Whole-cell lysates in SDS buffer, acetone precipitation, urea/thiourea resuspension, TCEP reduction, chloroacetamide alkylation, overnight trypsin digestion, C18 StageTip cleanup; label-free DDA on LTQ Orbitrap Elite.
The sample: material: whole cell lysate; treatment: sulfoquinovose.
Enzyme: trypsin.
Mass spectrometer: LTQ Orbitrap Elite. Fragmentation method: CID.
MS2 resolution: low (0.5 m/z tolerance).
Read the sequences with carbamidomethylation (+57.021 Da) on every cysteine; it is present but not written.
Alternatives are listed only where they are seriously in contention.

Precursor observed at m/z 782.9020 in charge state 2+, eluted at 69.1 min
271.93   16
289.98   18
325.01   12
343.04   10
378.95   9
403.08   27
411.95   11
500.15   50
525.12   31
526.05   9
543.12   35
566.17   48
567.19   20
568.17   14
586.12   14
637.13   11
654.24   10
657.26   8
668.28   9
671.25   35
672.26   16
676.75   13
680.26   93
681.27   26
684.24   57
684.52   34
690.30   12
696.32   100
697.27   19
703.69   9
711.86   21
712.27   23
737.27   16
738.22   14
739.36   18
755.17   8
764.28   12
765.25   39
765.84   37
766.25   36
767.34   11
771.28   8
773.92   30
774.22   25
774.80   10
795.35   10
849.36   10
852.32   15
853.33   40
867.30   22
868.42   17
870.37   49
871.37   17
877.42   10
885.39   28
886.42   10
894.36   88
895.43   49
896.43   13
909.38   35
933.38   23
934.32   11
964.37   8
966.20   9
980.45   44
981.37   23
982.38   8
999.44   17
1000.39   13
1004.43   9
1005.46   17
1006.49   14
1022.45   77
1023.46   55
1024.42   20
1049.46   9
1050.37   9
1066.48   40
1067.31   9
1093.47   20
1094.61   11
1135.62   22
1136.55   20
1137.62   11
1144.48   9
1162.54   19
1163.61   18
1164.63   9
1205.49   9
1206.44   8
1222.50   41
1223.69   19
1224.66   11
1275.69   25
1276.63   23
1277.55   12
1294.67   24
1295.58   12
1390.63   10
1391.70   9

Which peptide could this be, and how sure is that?
AAAESLQLTNYLDR 99%

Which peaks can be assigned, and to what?
| m/z | ion |
|---|---|
| 680.26 | y5 |
| 894.36 | y7 |
| 1022.45 | y8 |
| 1023.46 | y8 13C |
| 895.43 | y7 13C |
| 566.17 | y4 |
| 1222.50 | y10 |
| 543.12 | b6 |
| 671.25 | b7 |
| 525.12 | b6-18 |
| 773.92 | precursor-18^2 |
| 885.39 | b9 |
| 403.08 | y3 |
| 681.27 | y5 13C |
| 1275.69 | b12 |
| 1276.63 | b12 13C |
| 1135.62 | y9 |
| 867.30 | b9-18 |
| 711.86 | y12^2 |
| 1136.55 | y9 13C |
| 567.19 | y4 13C |
| 1223.69 | y10 13C |
| 1162.54 | b11 |
| 289.98 | y2 |
| 999.44 | b10 |
| 672.26 | b7 13C |
| 1000.39 | b10 13C |
| 325.01 | b4-18 |
| 764.28 | y6-17 |
| 654.24 | b7-17 |
| 886.42 | b9 13C |
| 1390.63 | b13 |
| 343.04 | b4 |
| 1391.70 | b13 13C |
| 1004.43 | y8-18 |
| 1205.49 | y10-17 |
| 526.05 | b6-18 13C |
| 1144.48 | b11-18 |
| 1206.44 | y10-17 13C |

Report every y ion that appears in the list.
y2, y3, y4, y5, y7, y8, y9, y10 and y12.